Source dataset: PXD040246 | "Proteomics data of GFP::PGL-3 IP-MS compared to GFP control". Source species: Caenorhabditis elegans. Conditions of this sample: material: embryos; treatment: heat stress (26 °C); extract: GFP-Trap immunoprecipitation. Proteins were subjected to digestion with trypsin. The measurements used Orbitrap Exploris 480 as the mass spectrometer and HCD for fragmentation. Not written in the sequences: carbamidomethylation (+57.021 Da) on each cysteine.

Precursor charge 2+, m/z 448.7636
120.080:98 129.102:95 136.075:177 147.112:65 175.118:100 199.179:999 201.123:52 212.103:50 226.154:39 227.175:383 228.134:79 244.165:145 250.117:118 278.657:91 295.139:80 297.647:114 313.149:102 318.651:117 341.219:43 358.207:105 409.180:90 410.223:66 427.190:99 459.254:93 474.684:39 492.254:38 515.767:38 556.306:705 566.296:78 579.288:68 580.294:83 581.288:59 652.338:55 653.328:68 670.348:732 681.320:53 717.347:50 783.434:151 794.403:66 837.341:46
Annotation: 199.179 (a2) | 670.348 (y6) | 556.306 (y5) | 227.175 (b2) | 783.434 (y7) | 244.165 (y2) | 358.207 (y3) | 313.149 (int(NPT)) | 427.190 (int(NPTN)) | 129.102 (y1-H2O) | 459.254 (y4) | 278.657 (y5++) | 295.139 (int(NPT-H2O)) | 228.134 (int(LN)) | 653.328 (y6-NH3) | 147.112 (y1) | 652.338 (y6-H2O) | 212.103 (int(NP)) | 341.219 (b3) | 226.154 (y2-H2O)
Plausible peptides:
  LLNPTNPK	secure
Elemental formula: C40H69N11O12 | Cleavages seen: 7 of 7 | Protein's organism: Caenorhabditis elegans | Precursor neutral mass: 895.513 Da